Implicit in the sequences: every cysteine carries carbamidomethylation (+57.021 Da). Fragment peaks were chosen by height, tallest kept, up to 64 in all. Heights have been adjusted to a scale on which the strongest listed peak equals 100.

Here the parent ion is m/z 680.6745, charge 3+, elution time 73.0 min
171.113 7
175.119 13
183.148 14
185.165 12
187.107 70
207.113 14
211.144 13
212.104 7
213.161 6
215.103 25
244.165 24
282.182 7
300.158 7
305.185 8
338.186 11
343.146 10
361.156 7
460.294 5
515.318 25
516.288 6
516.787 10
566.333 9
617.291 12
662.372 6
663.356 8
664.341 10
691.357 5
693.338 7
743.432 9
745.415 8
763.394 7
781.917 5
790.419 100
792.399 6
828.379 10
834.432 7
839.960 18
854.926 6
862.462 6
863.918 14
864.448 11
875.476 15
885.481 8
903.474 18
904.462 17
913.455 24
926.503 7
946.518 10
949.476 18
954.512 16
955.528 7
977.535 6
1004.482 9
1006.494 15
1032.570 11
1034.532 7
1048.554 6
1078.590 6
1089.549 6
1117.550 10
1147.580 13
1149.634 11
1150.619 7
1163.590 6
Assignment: DVVGQHLQEMGTTEPLSAK
Certainty: probable
Next best: none
Modified residues: none
Chemical formula: C86H142N24O31S
Theoretical neutral mass: 2038.9994 Da
Error: +1.1 ppm
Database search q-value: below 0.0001
Interpreted peaks: {"a2": 187.107, "y5": 515.318, "b2": 215.103, "y17++": 913.455, "y9": 903.474, "y17-H2O++": 904.462, "b9": 1006.494, "y16++": 863.918, "y3": 305.185, "y9-H2O": 885.481, "y7": 745.415, "y10": 1034.532, "y16-H2O++": 854.926}

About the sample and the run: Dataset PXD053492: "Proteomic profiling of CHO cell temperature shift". Biological source: Cricetulus griseus. Sample details: strain: CHO-K1 (monoclonal antibody producing); material: cells; medium: SFM-II; treatment: 37 °C (no shift). Proteins were cut into peptides with trypsin. Peptides were fragmented with HCD and the spectra were recorded on Orbitrap Eclipse.